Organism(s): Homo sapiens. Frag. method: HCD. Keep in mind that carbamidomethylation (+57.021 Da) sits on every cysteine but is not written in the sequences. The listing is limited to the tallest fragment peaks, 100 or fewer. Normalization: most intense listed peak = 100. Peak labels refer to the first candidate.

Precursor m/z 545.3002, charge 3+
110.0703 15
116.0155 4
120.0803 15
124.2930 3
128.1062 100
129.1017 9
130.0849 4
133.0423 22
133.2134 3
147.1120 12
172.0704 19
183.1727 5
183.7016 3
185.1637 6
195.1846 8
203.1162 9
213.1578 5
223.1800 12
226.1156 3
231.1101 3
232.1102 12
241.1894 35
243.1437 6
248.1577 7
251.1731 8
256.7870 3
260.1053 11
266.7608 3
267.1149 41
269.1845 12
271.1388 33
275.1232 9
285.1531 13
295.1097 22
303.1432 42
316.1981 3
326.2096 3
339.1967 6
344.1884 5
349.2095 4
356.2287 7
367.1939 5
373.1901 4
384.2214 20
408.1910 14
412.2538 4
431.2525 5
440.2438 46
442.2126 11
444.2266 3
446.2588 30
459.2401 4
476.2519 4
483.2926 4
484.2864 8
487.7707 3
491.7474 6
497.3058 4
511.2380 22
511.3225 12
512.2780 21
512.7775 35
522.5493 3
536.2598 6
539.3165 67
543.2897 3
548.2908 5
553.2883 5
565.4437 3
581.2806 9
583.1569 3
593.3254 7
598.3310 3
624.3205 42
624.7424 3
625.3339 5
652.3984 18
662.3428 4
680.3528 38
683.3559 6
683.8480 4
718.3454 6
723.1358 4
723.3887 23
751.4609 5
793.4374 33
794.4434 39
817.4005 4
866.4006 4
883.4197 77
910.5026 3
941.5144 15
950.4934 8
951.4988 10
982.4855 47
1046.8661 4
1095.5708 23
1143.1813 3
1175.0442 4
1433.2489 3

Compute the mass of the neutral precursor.
The expression (m/z − 1.00728) × 3 evaluates to 1632.879 Da.

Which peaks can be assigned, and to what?
y2 +HF 303.1432
y4 +AH 511.2380
y5 +L 624.3205
y6 +V 723.3887
y7 +C 883.4197
y7 2+ 442.2126
y8 +V 982.4855
y8 2+ 491.7474
y9 +L 1095.5708
y9 2+ 548.2908
y12 2+ +GNV 683.3559
b2 +[Acetyl]-LL 269.1845
b4 +GN 440.2438
b5 +V 539.3165
b6 +L 652.3984
b7 +V 751.4609
b2-H2O 251.1731
a1 128.1062
a2 241.1894
a4 412.2538
a5 511.3225
internal GN 172.0704
internal VL-CO 185.1637
internal VL 213.1578
internal VC-CO 232.1102
internal VC 260.1053
internal GNV 271.1388
internal HH 275.1232
internal LGN 285.1531
internal LVC 373.1901
internal LGNV 384.2214
internal CVLA 444.2266
internal LAHH 459.2401
imm(H) 110.0703
imm(F) 120.0803
imm(C(cam)) 133.0423

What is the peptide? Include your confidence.
[Acetyl]-LLGNVLVCVLAHHF
How sure: very strong, 99%
Could also be: none

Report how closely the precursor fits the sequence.
The m/z should be 545.3009 in theory, so the error is -1.4 ppm.

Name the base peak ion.
m/z 128.1062 = a1; the first residue (L), charge 1+, minus CO.

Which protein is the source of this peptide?
Hemoglobin subunit beta (HBB, P68871), residues 106 to 119.

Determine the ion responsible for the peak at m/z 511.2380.
m/z 511.2380 is labelled y4, which refers to the last 4 residues (AHHF), charge 1+.